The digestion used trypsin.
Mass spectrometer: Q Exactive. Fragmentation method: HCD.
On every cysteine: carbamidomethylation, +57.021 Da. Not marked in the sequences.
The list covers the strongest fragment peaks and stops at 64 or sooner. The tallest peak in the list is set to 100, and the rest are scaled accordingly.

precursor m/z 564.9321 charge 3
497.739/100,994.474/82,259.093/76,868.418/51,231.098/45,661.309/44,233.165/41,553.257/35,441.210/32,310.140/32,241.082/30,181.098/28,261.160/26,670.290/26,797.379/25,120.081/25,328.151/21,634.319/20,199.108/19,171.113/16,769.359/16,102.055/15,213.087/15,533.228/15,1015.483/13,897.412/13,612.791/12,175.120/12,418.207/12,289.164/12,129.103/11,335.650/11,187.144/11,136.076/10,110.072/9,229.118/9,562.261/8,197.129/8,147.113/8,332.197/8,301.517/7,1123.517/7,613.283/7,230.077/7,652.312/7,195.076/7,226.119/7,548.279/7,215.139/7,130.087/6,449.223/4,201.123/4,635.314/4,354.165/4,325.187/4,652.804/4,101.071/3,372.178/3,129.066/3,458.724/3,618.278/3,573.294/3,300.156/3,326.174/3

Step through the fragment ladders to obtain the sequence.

A neutral mass of 1691.774 Da follows from the precursor at m/z 564.9321 with charge 3+.

y series, read from the C-terminus, starting from water plus a proton (19.018):
y1 175.120: +156.102 = R
y2 289.164: +114.044 = N
y3 418.207: +129.043 = E
y4 533.228: +115.021 = D
y5 670.290: +137.062 = H
y6 769.359: +99.069 = V
y(n) 897.412: +128.053 = maybe Q, or A + G; order not shown
y(n) 994.474: +97.062 = P
y(n) 1123.517: +129.043 = E
Last y ion to MH+: 569.26 = a stretch of undetermined residues

b ladder from the N-terminus, baseline proton = 1.007:
b2 259.093: +258.086 = a mass that would fit E + E
b3 372.178: +113.085 = L/I

Between the cleavages of b 372.178 and y 1123.517, by the precursor mass: 198.09 = maybe P + T; order not shown

Putting the steps together: [gap 258.086]L[gap 198.09]EP[gap 128.053]VHDENR. This is not a full sequence. L stands for leucine or isoleucine, which have the same mass.

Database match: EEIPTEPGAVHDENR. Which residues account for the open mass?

Gap 258.086 -> EE (258.085)
Gap 198.09 -> PT (198.100)
Gap 128.053 -> GA (128.059)
Total: 1691.775 Da calculated, 1691.774 Da from the precursor.

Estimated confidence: confident, 99%
Fragment assignments: y1 = 175.120 | y2 = 289.164 | y3 = 418.207 | y4 = 533.228 | y5 = 670.290 | y5++ = 335.650 | y6 = 769.359 | y8 = 897.412 | y9 = 994.474 | y9++ = 497.739 | y10 = 1123.517 | y10++ = 562.261 | y11++ = 612.791 | y12++ = 661.309 | y12+++ = 441.210 | b2 = 259.093 | b3 = 372.178 | y10-H2O++ = 553.257 | y12-H2O++ = 652.312 | y12-NH3++ = 652.804 | b2-H2O = 241.082 | b3-H2O = 354.165 | a1 = 102.055 | a2 = 231.098 | internal GA-CO = 101.071 | internal GA = 129.066 | internal AV = 171.113 | internal PT-H2O = 181.098 | internal PT = 199.108 | internal PGA = 226.119 | internal PTE-H2O = 310.140 | internal PGAV = 325.187 | internal PTE = 328.151 | H immonium = 110.072